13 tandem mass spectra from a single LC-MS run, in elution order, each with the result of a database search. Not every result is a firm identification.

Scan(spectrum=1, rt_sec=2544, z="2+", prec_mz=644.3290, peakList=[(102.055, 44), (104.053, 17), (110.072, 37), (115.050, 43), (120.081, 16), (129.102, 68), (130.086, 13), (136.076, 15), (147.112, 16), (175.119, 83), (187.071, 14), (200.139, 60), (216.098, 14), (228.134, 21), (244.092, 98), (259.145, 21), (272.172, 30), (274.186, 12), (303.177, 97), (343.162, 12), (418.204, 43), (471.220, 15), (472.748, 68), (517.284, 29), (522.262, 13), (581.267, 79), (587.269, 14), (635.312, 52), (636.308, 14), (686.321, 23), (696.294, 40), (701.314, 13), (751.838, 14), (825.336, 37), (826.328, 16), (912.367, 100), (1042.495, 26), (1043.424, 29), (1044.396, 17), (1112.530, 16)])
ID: NIDQIADRGER picked at isotope +1
How sure: very strong, 99%
Modified residues: none | Intensity explained: 32%
Ions assigned:
175.119,y(1) +R
517.284,y(4) +RGE
472.748,y(8)++
228.134,b(2) +NI
343.162,b(3) +D
471.220,b(4) +Q
1112.530,b(10)
686.321,y(6)-NH3
1042.495,y(9)-NH3
200.139,a(2)
635.312,precursor-NH3++
102.055,imm(E)

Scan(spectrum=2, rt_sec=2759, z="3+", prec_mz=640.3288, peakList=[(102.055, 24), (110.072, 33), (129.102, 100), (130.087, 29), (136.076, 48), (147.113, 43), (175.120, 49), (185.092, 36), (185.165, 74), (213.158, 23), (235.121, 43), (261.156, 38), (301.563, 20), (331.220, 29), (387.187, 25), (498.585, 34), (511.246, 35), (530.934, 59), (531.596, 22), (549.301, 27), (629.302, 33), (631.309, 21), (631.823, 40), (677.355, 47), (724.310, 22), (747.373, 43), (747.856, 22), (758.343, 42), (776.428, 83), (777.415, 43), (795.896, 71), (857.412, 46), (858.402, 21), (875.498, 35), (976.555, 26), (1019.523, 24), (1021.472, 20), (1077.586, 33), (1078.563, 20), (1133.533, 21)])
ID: VIDPHEEKIVESHTER picked at isotope +1
How sure: strong, 90%
Modified residues: none | Intensity explained: 35%
Ions assigned:
175.120,y(1) +R
629.302,y(5)
758.343,y(6) +E
857.412,y(7) +V
747.373,y(12)++
795.896,y(13)++ +P
530.934,y(13)+++
213.158,b(2) +VI
185.165,a(2)
387.187,int(EEK)
102.055,imm(E)
110.072,imm(H)

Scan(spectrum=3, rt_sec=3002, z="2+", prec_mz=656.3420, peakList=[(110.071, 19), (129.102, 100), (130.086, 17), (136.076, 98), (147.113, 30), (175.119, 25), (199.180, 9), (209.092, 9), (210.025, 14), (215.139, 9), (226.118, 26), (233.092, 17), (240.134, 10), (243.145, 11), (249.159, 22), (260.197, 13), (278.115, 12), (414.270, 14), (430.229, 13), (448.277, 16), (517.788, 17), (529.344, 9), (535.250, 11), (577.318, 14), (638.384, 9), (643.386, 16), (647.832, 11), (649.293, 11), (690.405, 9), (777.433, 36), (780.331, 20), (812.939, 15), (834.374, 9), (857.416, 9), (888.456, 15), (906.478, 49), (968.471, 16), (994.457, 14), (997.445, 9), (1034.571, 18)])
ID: not identified

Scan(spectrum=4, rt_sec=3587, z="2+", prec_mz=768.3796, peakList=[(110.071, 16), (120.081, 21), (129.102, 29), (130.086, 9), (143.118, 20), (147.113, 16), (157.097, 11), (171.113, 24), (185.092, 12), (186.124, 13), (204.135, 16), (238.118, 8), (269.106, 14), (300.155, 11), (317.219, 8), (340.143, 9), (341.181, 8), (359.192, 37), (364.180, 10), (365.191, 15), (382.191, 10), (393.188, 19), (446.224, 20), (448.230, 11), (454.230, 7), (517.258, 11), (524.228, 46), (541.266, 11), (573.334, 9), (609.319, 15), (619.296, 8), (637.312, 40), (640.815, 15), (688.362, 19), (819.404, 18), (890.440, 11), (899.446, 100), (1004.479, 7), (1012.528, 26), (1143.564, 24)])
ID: SPAHMIPGVEASPDK
How sure: very strong, 99%
Modified residues: none | Error: -0.2 ppm | Intensity explained: 74%
Ions assigned:
147.113,y(1) +K
359.192,y(3) +PD
446.224,y(4) +S
517.258,y(5) +A
899.446,y(9)
1012.528,y(10) +I
1143.564,y(11) +M
640.815,y(12)++ +H
185.092,b(2) +SP
393.188,b(4) +AH
524.228,b(5) +M
637.312,b(6) +I
129.102,y(1)-H2O
130.086,y(1)-NH3
341.181,y(3)-H2O
364.180,y(7)-H2O++
238.118,b(3)-H2O
619.296,b(6)-H2O
157.097,a(2)
365.191,a(4)
609.319,a(6)
269.106,int(HM)
300.155,int(VEA)
340.143,int(AHM)
382.191,int(HMI)
454.230,int(PGVEA)
110.071,imm(H)

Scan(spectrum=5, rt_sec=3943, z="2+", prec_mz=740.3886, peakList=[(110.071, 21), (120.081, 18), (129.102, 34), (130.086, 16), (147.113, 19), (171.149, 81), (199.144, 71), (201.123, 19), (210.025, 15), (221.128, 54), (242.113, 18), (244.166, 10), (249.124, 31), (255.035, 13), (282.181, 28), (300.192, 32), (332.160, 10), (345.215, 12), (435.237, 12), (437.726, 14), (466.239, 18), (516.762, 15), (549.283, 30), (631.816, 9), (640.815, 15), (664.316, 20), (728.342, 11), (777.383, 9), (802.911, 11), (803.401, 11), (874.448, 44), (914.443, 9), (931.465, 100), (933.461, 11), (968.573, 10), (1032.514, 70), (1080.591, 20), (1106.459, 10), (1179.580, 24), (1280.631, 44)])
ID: VVTFTGPLDNC(cam)KK picked at isotope +1
How sure: very strong, 99%
Modified residues: carbamidomethylation on C11 | Intensity explained: 83%
Ions assigned:
147.113,y(1) +K
435.237,y(3) +C(cam)K
549.283,y(4) +N
664.316,y(5) +D
777.383,y(6) +L
874.448,y(7) +P
437.726,y(7)++
931.465,y(8) +G
466.239,y(8)++
1032.514,y(9) +T
516.762,y(9)++
1179.580,y(10) +F
1280.631,y(11) +T
640.815,y(11)++
199.144,b(2) +VV
300.192,b(3) +T
129.102,y(1)-H2O
130.086,y(1)-NH3
914.443,y(8)-NH3
631.816,y(11)-H2O++
282.181,b(3)-H2O
171.149,a(2)
201.123,int(VT)
221.128,int(TF-CO)
249.124,int(TF)
728.342,int(PLDNC(cam)K)
120.081,imm(F)

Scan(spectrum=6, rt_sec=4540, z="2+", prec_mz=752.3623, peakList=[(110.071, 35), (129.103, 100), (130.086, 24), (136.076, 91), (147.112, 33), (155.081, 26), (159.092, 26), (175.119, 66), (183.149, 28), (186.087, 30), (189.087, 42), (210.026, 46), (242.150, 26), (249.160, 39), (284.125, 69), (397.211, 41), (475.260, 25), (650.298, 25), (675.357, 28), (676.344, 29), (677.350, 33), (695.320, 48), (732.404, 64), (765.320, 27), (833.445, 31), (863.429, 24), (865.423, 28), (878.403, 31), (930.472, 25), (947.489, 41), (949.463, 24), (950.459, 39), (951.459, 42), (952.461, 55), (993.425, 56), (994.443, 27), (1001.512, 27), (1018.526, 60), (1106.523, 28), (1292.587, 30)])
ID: LPGEIDIDNC(cam)QTK picked at isotope +1
How sure: very strong, 99%
Modified residues: carbamidomethylation on C10 | Intensity explained: 41%
Ions assigned:
147.112,y(1) +K
650.298,y(5)
765.320,y(6) +D
878.403,y(7) +I
993.425,y(8) +D
1106.523,y(9) +I
1292.587,y(11) +GE
695.320,y(12)++ +P
397.211,b(4)
129.103,y(1)-H2O
130.086,y(1)-NH3
949.463,b(9)-H2O
950.459,b(9)-NH3
183.149,a(2)
284.125,int(PGE)
951.459,b(9)-NH3 isotope

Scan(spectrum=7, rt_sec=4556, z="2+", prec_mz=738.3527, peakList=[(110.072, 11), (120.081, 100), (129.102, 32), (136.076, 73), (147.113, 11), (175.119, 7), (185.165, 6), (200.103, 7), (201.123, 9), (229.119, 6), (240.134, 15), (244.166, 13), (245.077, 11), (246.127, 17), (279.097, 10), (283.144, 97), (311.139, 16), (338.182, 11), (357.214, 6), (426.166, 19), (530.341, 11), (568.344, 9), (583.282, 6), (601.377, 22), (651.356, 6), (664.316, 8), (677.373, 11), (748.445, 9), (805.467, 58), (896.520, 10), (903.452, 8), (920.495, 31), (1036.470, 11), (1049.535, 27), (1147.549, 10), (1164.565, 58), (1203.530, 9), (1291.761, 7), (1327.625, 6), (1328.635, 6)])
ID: FYDEDGFANLRK picked at isotope +1
How sure: very strong, 99%
Modified residues: none | Intensity explained: 76%
Ions assigned:
147.113,y(1) +K
530.341,y(4) +NLR
601.377,y(5) +A
748.445,y(6) +F
805.467,y(7) +G
920.495,y(8) +D
1049.535,y(9) +E
1164.565,y(10) +D
1327.625,y(11) +Y
664.316,y(11)++
311.139,b(2) +FY
426.166,b(3) +D
129.102,y(1)-H2O
283.144,a(2)
245.077,int(DE)
279.097,int(YD)
120.081,imm(F)
136.076,imm(Y)
1328.635,y(11) isotope

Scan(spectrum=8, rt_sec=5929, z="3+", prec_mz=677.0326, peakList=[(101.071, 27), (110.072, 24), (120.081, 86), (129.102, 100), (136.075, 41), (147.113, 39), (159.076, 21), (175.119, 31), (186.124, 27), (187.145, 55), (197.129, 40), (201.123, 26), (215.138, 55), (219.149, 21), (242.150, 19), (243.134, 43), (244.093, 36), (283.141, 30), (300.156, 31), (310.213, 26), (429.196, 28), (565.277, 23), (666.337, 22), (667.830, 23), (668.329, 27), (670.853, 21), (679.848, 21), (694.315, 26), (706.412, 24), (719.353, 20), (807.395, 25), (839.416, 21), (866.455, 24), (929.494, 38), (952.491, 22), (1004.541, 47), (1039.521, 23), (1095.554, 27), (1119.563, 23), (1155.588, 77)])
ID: ITLFVN(deam)GKPEPLQSDELK
How sure: strong, 85%
Competing matches: something unlisted (very weak, 15%)
Modified residues: deamidation on N6 | Error: -1.0 ppm | Intensity explained: 44%
Ions assigned:
147.113,y(1) +K
719.353,y(6)
929.494,y(8) +PL
1155.588,y(10) +PE
670.853,y(12)++ +GK
215.138,b(2) +IT
129.102,y(1)-H2O
197.129,b(2)-H2O
310.213,b(3)-H2O
187.145,a(2)
101.071,imm(Q)
120.081,imm(F)

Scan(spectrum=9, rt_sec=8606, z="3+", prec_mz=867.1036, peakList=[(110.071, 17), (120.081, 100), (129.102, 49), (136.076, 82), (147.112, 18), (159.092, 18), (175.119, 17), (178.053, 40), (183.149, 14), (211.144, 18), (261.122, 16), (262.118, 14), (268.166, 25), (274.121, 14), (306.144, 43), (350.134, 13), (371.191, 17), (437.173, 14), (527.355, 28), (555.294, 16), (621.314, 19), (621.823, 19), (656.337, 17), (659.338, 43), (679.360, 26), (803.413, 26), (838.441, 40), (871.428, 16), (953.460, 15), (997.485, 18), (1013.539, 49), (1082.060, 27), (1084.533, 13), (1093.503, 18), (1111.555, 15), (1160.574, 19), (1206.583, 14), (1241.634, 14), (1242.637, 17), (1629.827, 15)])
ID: SAFAGFGGFKPTQTSTPLFTGGFFK picked at isotope +1
How sure: strong, 85%
Competing matches: SAFAGFGGFKPTQ(deam)TSTPLFTGGFFK (very weak, 5%)
The extra dalton could be deamidation or an isotope peak.
Modified residues: none | Intensity explained: 36%
Ions assigned (first sequence):
147.112,y(1) +K
555.294,y(5)
656.337,y(6) +T
803.413,y(7) +F
1013.539,y(9) +PL
1111.555,y(21)++
306.144,b(3) +SAF
129.102,y(1)-H2O
953.460,b(10)-NH3
262.118,int(GFG)
120.081,imm(F)

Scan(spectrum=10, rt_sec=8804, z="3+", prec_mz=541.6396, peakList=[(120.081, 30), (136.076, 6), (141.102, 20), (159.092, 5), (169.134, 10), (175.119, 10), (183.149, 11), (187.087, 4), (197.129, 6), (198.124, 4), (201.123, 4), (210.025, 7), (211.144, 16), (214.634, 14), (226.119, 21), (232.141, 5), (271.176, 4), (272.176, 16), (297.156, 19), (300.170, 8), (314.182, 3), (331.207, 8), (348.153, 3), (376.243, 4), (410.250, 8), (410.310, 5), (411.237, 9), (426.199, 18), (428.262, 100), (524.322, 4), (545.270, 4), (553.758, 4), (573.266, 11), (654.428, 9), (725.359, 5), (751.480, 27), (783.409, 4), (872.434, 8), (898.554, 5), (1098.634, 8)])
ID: IWPQGE(me)FPLIPVGR
How sure: strong, 85%
Competing matches: something unlisted (very weak, 15%)
Modified residues: methylation on E6 | Error: -0.7 ppm | Intensity explained: 84%
Ions assigned:
175.119,y(1) +R
232.141,y(2) +G
331.207,y(3) +V
428.262,y(4) +P
214.634,y(4)++
271.176,y(5)++ +I
654.428,y(6) +L
751.480,y(7) +P
376.243,y(7)++
898.554,y(8) +F
1098.634,y(10) +GE(me)
300.170,b(2) +IW
725.359,b(6)
872.434,b(7) +F
314.182,y(3)-NH3
410.250,y(4)-H2O
411.237,y(4)-NH3
524.322,y(5)-NH3
272.176,a(2)
169.134,int(PV-CO)
183.149,int(PL-CO)
197.129,int(PV)
198.124,int(PQ-CO)
211.144,int(PL)
226.119,int(PQ)
348.153,int(GE(me)F)
426.199,int(PQGE(me))
573.266,int(PQGE(me)F)
120.081,imm(F)
159.092,imm(W)

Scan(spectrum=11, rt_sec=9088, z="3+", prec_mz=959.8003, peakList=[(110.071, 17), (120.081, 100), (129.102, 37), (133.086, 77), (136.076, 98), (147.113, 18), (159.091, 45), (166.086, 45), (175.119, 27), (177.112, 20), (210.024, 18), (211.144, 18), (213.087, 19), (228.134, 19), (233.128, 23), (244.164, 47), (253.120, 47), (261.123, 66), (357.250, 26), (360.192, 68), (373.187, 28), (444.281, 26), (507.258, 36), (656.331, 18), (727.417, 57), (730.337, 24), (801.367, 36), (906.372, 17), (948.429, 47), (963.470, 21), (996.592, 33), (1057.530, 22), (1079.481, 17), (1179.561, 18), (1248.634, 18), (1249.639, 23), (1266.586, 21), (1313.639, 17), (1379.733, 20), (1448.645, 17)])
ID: RDSELEAFMVC(cam)QN(deam)EGIGVLPWSPLK picked at isotope +1
How sure: moderate, 70%
Competing matches: RDSELEAFMVC(cam)Q(deam)NEGIGVLPWSPLK picked at isotope +1 (very weak, 15%); RDSELEAFMVC(cam)QNEGIGVLPWSPLK picked at isotope +2 (very weak, 5%)
The extra dalton could be deamidation or an isotope peak.
Ions assigned (first sequence):
147.113,y(1) +K
357.250,y(3) +PL
444.281,y(4) +S
727.417,y(6) +PW
996.592,y(9) +GVL
730.337,b(6)
801.367,b(7) +A
948.429,b(8) +F
1079.481,b(9) +M
129.102,y(1)-H2O
1448.645,b(12)-H2O
228.134,int(GIG)
120.081,imm(F)
159.091,imm(W)

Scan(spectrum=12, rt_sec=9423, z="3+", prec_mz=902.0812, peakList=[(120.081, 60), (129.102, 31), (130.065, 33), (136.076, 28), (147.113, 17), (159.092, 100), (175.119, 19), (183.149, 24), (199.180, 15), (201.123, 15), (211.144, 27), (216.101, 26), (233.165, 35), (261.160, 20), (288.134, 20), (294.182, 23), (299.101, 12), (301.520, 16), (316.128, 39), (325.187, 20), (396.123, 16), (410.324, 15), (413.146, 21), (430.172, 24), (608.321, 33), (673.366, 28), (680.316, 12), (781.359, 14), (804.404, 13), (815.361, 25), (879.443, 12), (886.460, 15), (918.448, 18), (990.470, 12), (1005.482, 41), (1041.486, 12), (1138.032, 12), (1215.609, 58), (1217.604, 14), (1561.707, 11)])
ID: WENPLMGWQSSGDPLSNMHLEFK picked at isotope +1
How sure: weak, 60%
Competing matches: WENPLMGWQ(deam)SSGDPLSNMHLEFK (very weak, 25%)
The extra dalton could be deamidation or an isotope peak.
Ions assigned (first sequence):
147.113,y(1) +K
294.182,y(2) +F
673.366,y(5) +HLE
804.404,y(6) +M
918.448,y(7) +N
1005.482,y(8) +S
1215.609,y(10) +PL
608.321,y(10)++
1561.707,y(14)
781.359,y(14)++
316.128,b(2) +WE
430.172,b(3) +N
129.102,y(1)-H2O
413.146,b(3)-NH3
288.134,a(2)
183.149,int(PL-CO)
201.123,int(LS)
211.144,int(PL)
325.187,int(NPL)
680.316,int(PLSNMH)
120.081,imm(F)
159.092,imm(W)

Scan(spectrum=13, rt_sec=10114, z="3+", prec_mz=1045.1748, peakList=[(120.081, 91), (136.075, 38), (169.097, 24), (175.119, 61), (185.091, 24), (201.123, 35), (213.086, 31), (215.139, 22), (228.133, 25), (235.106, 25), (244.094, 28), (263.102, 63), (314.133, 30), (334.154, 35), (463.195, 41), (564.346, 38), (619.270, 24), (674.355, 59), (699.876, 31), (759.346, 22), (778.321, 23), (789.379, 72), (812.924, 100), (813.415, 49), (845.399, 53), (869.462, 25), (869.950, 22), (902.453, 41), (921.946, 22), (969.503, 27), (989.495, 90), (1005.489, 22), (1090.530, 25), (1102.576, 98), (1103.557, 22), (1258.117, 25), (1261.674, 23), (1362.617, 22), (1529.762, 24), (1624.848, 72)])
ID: MGAEAVLALM(ox)DATPDTPAC(cam)VISLDGNQTVR picked at isotope +1
How sure: moderate, 80%
Competing matches: M(ox)GAEAVLALMDATPDTPAC(cam)VISLDGNQTVR picked at isotope +1 (very weak, 5%)
Too few site-determining ions to place the modification firmly.
Ions assigned (first sequence):
175.119,y(1) +R
674.355,y(6)
789.379,y(7) +D
902.453,y(8) +L
989.495,y(9) +S
1102.576,y(10) +I
1529.762,y(14)
921.946,y(17)++ +PDT
314.133,int(TPD)

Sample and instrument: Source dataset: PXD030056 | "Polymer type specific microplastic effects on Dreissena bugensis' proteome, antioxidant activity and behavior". Origin (species): Dreissena rostriformis bugensis. Sample conditions: material: digestive gland. The digest was prepared with trypsin. Instrument for these spectra: Q Exactive HF-X.